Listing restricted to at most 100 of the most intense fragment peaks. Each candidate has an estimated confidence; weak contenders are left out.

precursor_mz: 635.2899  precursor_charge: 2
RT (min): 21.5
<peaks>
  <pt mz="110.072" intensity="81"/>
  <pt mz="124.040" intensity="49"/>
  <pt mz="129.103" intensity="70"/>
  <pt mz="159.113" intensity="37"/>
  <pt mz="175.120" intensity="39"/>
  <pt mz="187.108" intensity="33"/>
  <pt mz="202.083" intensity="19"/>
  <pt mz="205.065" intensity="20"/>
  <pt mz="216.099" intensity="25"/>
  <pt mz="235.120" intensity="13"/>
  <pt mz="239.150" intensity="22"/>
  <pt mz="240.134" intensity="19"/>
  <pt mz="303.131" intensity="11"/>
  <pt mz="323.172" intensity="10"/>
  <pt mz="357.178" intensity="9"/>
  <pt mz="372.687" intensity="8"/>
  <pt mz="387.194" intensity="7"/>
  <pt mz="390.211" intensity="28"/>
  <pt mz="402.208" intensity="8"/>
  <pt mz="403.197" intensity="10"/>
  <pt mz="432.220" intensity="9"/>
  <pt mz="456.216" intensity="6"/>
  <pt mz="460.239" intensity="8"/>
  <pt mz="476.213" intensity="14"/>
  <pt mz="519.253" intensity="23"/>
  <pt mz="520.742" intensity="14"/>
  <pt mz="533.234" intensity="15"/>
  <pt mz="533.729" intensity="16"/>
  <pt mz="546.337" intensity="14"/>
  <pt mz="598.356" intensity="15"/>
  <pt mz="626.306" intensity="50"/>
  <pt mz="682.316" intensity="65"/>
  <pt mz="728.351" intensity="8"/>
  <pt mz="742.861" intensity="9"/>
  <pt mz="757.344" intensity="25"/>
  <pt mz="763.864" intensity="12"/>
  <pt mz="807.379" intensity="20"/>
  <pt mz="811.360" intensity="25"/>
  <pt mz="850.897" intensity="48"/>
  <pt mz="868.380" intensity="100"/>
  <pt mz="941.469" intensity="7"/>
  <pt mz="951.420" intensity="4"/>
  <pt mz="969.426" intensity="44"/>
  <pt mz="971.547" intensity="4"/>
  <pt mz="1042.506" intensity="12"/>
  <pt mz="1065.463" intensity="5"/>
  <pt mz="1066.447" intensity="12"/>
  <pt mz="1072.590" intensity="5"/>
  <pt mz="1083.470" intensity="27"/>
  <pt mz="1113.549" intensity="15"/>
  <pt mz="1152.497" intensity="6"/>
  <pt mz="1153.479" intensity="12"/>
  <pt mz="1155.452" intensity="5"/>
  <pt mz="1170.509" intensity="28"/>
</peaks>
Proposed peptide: VSNTGEYESQR
P(correct): 0.99
Mods: none; Formula: C51H80N16O22; Backbone bonds with an ion: 9 of 10; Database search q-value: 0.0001; From protein: Isoform 2 of Probable thioesterase PNKD (Pnkd, Q69ZP3-2); Order not fixed by the main ion series: S9-Q10
Matched peaks: 868.380 (y7), 682.316 (y5), 969.426 (y8), 175.120 (y1), 159.113 (a2), 187.108 (b2), 1170.509 (y10), 390.211 (y3), 1083.470 (y9), 811.360 (y6), 216.099 (int NT), 519.253 (y4), 202.083 (int SN), 533.729 (y9-NH3²⁺), 533.234 (y9-H2O²⁺), 476.213 (y8-H2O²⁺), 1153.479 (y10-NH3), 1066.447 (y9-NH3), 303.131 (int SNT), 1152.497 (y10-H2O), 1065.463 (y9-H2O), 951.420 (y8-H2O)

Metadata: The sample originates from Mus musculus. The sample: material: nuclear extract; extract: GFP-trap immunoprecipitate. For digestion, trypsin was used. Peptides were fragmented with HCD and the spectra were recorded on Q Exactive HF-X.